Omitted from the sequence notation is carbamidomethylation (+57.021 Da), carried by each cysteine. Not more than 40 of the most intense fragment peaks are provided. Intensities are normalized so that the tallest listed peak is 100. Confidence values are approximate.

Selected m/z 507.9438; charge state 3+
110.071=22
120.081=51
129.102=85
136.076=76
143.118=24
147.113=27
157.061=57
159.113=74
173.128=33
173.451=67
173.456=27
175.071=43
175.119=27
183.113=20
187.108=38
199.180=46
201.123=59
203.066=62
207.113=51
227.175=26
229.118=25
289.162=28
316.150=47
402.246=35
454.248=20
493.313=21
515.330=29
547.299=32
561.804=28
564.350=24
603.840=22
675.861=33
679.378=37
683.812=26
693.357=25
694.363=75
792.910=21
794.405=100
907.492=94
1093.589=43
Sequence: SDLLSVIDDAFAKK (99%)
Calculated mass: 1520.8086 Da; Explained intensity: 42%; Bond coverage: 9 of 13; Source protein: Glutamate synthase [NADPH] large chain (gltB, A0AA86DZ09); Observed mass: 1520.810 Da; Order not shown by the fragments: S1-D2, S5-V6, F11-K13
Fragment ions: {"imm(F)": 120.081, "y1-H2O": 129.102, "y1": 147.113, "a2": 175.071, "b2": 203.066, "b3": 316.150, "y8 2+": 454.248, "y4": 493.313, "y10 2+": 547.299, "y5": 564.350, "y11 2+": 603.840, "y6": 679.378, "y7": 794.405, "y8": 907.492, "y10": 1093.589}

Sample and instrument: Species listed for the study: Sulfurospirillum multivorans and Sulfurospirillum cavolei NBRC 109482. The sample was digested using trypsin. Acquisition: HCD on Orbitrap Fusion.